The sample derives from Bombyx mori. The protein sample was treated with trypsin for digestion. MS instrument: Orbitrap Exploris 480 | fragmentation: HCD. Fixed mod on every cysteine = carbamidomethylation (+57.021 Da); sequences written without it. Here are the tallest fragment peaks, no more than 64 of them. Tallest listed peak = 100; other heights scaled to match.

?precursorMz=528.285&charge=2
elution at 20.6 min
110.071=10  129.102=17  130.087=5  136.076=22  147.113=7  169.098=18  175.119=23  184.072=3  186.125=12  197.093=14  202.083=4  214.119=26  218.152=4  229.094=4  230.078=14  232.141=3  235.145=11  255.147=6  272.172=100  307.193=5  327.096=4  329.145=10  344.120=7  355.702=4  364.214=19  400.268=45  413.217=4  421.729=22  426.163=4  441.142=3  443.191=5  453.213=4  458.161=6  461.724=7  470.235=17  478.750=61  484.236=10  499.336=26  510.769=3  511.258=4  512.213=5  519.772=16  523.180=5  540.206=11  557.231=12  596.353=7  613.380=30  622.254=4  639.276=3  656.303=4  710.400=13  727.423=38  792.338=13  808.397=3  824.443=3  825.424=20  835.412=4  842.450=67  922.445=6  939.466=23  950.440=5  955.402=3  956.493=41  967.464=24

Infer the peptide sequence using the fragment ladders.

A neutral mass of 1054.555 Da follows from the precursor at m/z 528.285 with charge 2+.

Series: y; read from: C-terminus; start: water plus a proton (19.018):
y1 175.119: +156.101 = R
y2 272.172: +97.053 = P
y3 400.268: +128.096 = K
y4 499.336: +99.068 = V
y5 613.380: +114.044 = N
y6 727.423: +114.043 = N
y7 842.450: +115.027 = D
y8 956.493: +114.043 = N
The gap from the last y ion to the whole peptide (MH+) is 99.07, which corresponds to V

b ions read from the N-terminal end; the starting point is a proton (1.007):
b2 214.119: +213.112 = perhaps G + R, or N + V (order unknown)
b3 329.145: +115.026 = D
b4 443.191: +114.046 = N
b5 557.231: +114.040 = N
b6 656.303: +99.072 = V
MH+ minus water minus the last b ion: 381.25 = an unread stretch

matched_peptide = VNDNNVKPR; calculated_mass = 1054.552 Da.

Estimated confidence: near certain
Peak labels:
y2: 272.17
y7: 842.45
y8++: 478.75
y3: 400.27
y8: 956.49
y6: 727.42
y5: 613.38
b2: 214.12
y4: 499.34
y8-NH3: 939.47
y1: 175.12
y7++: 421.73
y7-NH3: 825.42
y6++: 364.21
y8-NH3++: 470.24
precursor-NH3++: 519.77
internal ND: 230.08
b2-NH3: 197.09
y6-NH3: 710.40
a2: 186.13
b5: 557.23
b5-NH3: 540.21
b3: 329.15
internal NDN: 344.12
y5-NH3: 596.35
y2-NH3: 255.15
internal NDNN: 458.16
b4: 443.19
y5++: 307.19
internal ND-CO: 202.08
y7-NH3++: 413.22
b4-NH3: 426.16
internal NN: 229.09
y6-NH3++: 355.70
b6: 656.30
b6-NH3: 639.28
y7-H2O: 824.44